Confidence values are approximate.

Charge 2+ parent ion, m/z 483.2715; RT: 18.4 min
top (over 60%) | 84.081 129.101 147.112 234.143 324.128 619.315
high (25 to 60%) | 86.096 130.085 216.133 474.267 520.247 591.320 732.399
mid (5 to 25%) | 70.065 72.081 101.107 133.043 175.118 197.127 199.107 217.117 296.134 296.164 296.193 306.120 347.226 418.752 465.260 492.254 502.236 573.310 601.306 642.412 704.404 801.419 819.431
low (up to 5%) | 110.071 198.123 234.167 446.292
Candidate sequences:
* EH(cam)PVVISK (0.65)
* (cam)-EHPVVISK (0.05)
The fragments leave the site open.
Measured neutral mass: 964.528 Da
Fragment assignments, assuming the first:
- y1, 147.112
- y2, 234.143
- y3, 347.226
- y4, 446.292
- y6, 642.412
- y7 2+, 418.752
- b2, 324.128
- b4, 520.247
- b5, 619.315
- b6, 732.399
- b7, 819.431
- y1-H2O, 129.101
- y1-NH3, 130.085
- y2-H2O, 216.133
- y2-NH3, 217.117
- b2-H2O, 306.120
- b4-H2O, 502.236
- b5-H2O, 601.306
- b7-H2O, 801.419
- a2, 296.134
- a4, 492.254
- a5, 591.320
- a6, 704.404
- p-H2O 2+, 474.267
- int(PV), 197.127
- int(PVV), 296.193
- P immonium, 70.065
- V immonium, 72.081
- K-NH3 immonium, 84.081
- L/I immonium, 86.096
- K immonium, 101.107
- H immonium, 110.071

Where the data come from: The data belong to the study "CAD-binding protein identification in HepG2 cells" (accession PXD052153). Species of origin: Homo sapiens. Conditions of this sample: strain: HepG2; material: cell lysate; genotype: stable expression of FLAG-tagged CAD; treatment: pull-down with bait FLAG-CAD; extract: anti-FLAG M2 affinity purification, on-bead tryptic digest. The digestion used trypsin. MS2 spectra: HCD, acquired on Q Exactive.